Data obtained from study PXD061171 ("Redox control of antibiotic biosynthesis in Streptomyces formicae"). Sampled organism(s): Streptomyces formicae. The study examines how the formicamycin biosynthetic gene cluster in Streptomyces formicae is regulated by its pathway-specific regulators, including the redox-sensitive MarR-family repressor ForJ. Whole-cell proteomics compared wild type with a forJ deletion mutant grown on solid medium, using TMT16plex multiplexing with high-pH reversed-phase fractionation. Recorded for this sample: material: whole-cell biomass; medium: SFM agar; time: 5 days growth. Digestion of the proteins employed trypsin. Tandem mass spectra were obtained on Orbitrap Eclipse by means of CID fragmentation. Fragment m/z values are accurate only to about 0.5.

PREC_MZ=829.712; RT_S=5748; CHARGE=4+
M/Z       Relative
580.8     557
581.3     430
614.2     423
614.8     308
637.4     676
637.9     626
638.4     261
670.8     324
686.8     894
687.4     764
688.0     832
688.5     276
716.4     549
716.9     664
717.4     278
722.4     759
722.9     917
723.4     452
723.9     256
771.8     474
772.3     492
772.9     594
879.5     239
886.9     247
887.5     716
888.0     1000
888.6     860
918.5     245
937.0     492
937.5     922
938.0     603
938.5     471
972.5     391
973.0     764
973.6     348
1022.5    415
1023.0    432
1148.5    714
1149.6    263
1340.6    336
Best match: (tmtpro)-LEQGADIEIVAVNDLGDTATTAHLLK(tmtpro) 90%
PTMs: a TMTpro tag on the N-terminus and a TMTpro tag on K26
Molecular formula: C133[13C]14H245N33[15N]4O48
Monoisotopic mass: 3314.8219 Da
Cleavages seen: 6 of 25
Measured neutral mass: 3314.819 Da
Cleavage: one end was not made by the enzyme
Ion assignments: y14++ at 888.0, y15++ at 937.5, y16++ at 973.0, y17++ at 1022.5, b6 at 918.5, b14++ at 886.9